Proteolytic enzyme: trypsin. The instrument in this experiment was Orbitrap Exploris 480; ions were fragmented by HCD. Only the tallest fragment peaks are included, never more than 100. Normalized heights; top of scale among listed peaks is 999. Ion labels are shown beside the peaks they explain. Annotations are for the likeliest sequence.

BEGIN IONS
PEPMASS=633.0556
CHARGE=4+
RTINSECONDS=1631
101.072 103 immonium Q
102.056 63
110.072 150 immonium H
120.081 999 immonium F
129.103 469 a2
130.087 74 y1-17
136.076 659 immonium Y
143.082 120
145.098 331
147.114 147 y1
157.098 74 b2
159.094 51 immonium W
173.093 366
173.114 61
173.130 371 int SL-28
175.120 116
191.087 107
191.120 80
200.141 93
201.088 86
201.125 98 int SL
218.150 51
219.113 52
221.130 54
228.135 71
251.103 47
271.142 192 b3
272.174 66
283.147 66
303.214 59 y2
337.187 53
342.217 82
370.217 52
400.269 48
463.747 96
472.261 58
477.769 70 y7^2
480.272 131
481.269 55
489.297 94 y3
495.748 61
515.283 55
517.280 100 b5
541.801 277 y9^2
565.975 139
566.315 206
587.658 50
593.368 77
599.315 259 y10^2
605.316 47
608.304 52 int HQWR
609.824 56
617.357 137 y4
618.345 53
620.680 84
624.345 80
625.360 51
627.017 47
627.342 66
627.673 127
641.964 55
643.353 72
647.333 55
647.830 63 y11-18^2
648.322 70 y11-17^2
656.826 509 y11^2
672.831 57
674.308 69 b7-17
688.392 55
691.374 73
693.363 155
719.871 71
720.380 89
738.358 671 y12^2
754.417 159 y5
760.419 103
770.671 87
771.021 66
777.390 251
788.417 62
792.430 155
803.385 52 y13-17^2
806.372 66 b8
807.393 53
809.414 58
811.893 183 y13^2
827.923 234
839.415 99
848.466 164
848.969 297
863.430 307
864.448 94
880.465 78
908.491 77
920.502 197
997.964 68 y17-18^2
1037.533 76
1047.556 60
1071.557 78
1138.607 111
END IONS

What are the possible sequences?
VGNVFSSDTFYDDGASLHQWRK [99%]